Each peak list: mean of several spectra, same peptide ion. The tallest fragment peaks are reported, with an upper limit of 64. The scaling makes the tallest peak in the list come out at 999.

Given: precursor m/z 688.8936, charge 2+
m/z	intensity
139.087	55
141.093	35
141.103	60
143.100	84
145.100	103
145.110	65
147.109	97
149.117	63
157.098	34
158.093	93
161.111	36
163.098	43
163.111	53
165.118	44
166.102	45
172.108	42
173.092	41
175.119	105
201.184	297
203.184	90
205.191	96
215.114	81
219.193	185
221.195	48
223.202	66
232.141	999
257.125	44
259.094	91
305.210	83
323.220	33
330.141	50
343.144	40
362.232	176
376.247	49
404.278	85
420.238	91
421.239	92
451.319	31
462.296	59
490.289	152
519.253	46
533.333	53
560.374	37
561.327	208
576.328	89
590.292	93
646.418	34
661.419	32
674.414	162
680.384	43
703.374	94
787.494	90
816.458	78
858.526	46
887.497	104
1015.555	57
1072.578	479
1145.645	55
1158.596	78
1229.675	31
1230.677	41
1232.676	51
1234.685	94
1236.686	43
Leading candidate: [iTRAQ8plex]-GQAIIATADGR (confidence 99%)
Formula: C51[13C]7H101N18[15N]O19
Monoisotopic mass: 1375.7726 Da
Share of listed intensity explained: 50%
Protein: Murein hydrolase activator NlpD (nlpD, P0ADA3)
Organism: Escherichia coli
Order taken from the database: T7-D9
Ions assigned:
  145.100 int(AT-28)
  158.093 y1-17
  173.092 int(AT)
  175.119 y1
  215.114 y2-17
  232.141 y2
  305.210 whole tag
  330.141 y3-17
  362.232 b1
  462.296 a2
  490.289 b2
  519.253 y5
  533.333 a3
  561.327 b3
  590.292 y6
  646.418 a4
  674.414 b4
  680.384 p-17^2
  703.374 y7
  787.494 b5
  816.458 y8
  887.497 y9
  1015.555 y10
  1145.645 b9

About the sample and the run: Organism(s): Escherichia coli. Fragmentation | HCD.